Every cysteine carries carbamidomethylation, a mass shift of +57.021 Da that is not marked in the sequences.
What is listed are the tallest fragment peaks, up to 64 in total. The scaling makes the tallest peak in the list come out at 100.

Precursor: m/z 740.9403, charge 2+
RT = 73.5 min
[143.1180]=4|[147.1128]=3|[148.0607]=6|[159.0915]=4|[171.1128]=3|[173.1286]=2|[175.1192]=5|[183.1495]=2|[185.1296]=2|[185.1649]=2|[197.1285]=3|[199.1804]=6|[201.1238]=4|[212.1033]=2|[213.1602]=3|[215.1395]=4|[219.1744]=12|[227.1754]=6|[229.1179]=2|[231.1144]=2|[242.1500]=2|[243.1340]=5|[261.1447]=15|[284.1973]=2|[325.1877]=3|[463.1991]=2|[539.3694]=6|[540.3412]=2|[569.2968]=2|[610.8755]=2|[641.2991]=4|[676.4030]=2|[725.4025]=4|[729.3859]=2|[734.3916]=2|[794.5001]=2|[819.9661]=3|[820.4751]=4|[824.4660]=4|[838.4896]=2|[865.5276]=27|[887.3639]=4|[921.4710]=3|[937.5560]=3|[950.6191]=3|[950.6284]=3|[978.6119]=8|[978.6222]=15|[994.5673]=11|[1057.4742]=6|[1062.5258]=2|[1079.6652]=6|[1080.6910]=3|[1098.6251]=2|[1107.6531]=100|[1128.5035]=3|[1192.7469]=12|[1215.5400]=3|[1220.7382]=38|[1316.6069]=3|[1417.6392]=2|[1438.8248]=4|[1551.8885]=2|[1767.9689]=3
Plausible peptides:
1. IGLVRPGTALELLE 0.99
Modifications: none
Theoretical neutral mass: 1479.8661 Da
Precursor error: -0.0 ppm
Cleavages seen: 9 of 13
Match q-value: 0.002
From protein: Desmoplakin (DSP, P15924)
Precursor neutral mass: 1479.866 Da
Ions assigned: a2 (143.1180); y1 (148.0607); b2 (171.1128); AL internal (185.1296); LV-CO internal (185.1649); LL-CO internal (199.1804); LV internal (213.1602); LL internal (227.1754); y2-H2O (243.1340); y2 (261.1447); b3 (284.1973); b5 (539.3694); PGTALE internal (569.2968); b12++ (610.8755); b9 (865.5276); a10 (950.6191); b10 (978.6119); a11 (1079.6652); y10 (1098.6251); b11 (1107.6531); a12 (1192.7469); b12 (1220.7382)

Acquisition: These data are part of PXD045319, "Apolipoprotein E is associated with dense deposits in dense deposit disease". The sample analysed here came from Homo sapiens. Sample conditions: material: laser-microdissected glomeruli (FFPE kidney biopsy); clinical group: dense deposit disease. Proteolysis: trypsin.